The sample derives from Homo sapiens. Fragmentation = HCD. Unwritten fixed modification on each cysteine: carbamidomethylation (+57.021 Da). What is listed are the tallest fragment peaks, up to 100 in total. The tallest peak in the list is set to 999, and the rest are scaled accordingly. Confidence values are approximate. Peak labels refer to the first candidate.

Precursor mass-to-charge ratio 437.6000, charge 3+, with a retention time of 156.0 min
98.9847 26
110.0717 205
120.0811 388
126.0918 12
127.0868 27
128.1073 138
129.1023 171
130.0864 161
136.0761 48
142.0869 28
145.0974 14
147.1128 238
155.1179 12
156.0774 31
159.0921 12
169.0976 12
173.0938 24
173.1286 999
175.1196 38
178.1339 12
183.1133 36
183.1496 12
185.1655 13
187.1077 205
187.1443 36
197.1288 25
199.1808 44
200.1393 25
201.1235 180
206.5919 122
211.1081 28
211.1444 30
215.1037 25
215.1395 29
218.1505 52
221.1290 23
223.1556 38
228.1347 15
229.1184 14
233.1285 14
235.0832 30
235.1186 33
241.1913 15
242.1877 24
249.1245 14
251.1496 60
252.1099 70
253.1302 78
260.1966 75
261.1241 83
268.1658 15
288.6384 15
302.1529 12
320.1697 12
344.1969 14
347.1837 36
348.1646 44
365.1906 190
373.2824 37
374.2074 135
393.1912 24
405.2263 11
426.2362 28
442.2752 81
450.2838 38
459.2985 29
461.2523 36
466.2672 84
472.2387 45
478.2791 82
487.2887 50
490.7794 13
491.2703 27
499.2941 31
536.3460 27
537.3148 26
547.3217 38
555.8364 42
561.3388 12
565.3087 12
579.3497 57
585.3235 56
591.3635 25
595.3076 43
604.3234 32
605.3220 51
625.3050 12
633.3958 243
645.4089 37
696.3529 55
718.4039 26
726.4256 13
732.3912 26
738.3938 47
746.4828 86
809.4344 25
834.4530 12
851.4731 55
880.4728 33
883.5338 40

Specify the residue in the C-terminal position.
K, that is, lysine.

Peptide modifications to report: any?
No, none.

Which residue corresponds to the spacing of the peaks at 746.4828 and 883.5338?
Gap of 137.0510 observed, consistent with residue mass 137.0589 for histidine (H).

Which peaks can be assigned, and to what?
173.1286 -> a2; 633.3958 -> y5; 147.1128 -> y1; 110.0717 -> imm H; 365.1906 -> internal LNH; 201.1235 -> b2; 129.1023 -> y1-H2O; 130.0864 -> y1-NH3; 374.2074 -> internal LPY; 746.4828 -> y6; 261.1241 -> internal PY; 478.2791 -> internal LLNH; 442.2752 -> y7²⁺; 260.1966 -> y2; 252.1099 -> internal NH; 251.1496 -> internal HL; 487.2887 -> internal LPYL; 136.0761 -> imm Y; 555.8364 -> y9²⁺; 883.5338 -> y7; 547.3217 -> y9-NH3²⁺; 223.1556 -> internal HL-CO; 373.2824 -> y3; 461.2523 -> b8-NH3²⁺; 187.1443 -> y3²⁺; 183.1133 -> b2-H2O; 499.2941 -> y8²⁺; 211.1444 -> internal LP; 536.3460 -> y4; 537.3148 -> a5; 200.1393 -> internal LN-CO; 242.1877 -> y2-H2O; 228.1347 -> internal LN; 233.1285 -> internal PY-CO; 490.7794 -> y8-NH3²⁺; 565.3087 -> b5; 183.1496 -> internal LP-CO

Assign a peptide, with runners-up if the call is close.
1. SLLNHLPYLIK (prob. 0.99)